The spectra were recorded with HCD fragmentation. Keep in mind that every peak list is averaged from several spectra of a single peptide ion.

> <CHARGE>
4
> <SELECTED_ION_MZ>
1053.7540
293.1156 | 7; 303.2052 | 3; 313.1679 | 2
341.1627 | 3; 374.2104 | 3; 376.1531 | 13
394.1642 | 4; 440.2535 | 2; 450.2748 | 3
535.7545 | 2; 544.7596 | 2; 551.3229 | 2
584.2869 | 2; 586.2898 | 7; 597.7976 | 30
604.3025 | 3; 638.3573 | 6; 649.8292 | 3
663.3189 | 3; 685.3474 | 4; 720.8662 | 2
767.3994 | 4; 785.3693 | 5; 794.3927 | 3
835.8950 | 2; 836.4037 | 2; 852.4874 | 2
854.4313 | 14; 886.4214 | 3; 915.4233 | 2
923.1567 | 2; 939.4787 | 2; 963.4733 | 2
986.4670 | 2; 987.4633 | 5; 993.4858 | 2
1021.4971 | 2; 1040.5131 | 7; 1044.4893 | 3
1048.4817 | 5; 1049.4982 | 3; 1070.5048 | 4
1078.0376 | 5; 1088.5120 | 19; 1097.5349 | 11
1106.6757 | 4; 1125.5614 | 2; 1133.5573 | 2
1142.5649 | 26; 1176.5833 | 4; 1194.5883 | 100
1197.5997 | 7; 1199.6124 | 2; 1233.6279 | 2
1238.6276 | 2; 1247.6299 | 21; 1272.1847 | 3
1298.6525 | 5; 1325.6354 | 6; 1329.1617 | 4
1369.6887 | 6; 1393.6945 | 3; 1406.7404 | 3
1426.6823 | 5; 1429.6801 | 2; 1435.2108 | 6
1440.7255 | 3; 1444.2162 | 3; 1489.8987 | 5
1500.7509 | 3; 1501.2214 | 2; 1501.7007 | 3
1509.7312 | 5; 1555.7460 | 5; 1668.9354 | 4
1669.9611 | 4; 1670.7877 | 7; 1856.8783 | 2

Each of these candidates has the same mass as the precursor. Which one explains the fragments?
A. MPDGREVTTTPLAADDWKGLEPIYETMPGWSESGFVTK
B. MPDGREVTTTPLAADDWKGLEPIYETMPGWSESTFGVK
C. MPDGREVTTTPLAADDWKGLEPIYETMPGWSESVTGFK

Selected: B, MPDGREVTTTPLAADDWKGLEPIYETMPGWSESTFGVK. Looking at matched b and y ions, we get 35 for A, 37 for B and 35 for C.

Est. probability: 99%
Peak labels:
- y(11), 1194.5883
- y(11)++, 597.7976
- b(21)++, 1142.5649
- b(23)++, 1247.6299
- b(10), 1088.5120
- y(8), 854.4313
- internal YET-H2O, 376.1531
- y(10), 1097.5349
- y(9), 1040.5131
- b(16), 1670.7877
- internal YE, 293.1156
- y(6), 638.3573
- y(12), 1325.6354
- b(26)-H2O++, 1435.2108
- b(13), 1369.6887
- b(20)++, 1078.0376
- b(12), 1298.6525
- y(13), 1426.6823
- b(15), 1555.7460
- b(27)++, 1509.7312
- b(7), 785.3693
- b(9), 987.4633
- internal YET, 394.1642
- y(7), 767.3994
- y(11)-H2O, 1176.5833
- b(10)-H2O, 1070.5048
- b(13)++, 685.3474
- b(24)++, 1329.1617
- b(27)-NH3++ M+1, 1501.7007
- internal PIY, 374.2104
- parent-NH3++++, 1049.4982
- y(12)++, 663.3189
- b(8), 886.4214
- b(14), 1440.7255
- internal PGW, 341.1627
- b(12)++, 649.8292
- b(26)++, 1444.2162
- b(25)++, 1393.6945
- y(3), 303.2052
- internal PIYET, 604.3025
- b(22)+++, 794.3927
- y(4), 450.2748
- b(17), 1856.8783
- b(19)++, 1021.4971
- b(23)-H2O++, 1238.6276
- b(27)-NH3++, 1501.2214
- b(16)++ M+1, 836.4037
- b(11)-H2O++, 584.2869
- y(5), 551.3229
- b(10)-H2O++, 535.7545
- b(21)-H2O++, 1133.5573
- b(10)++, 544.7596
- b(16)++, 835.8950
- b(14)++, 720.8662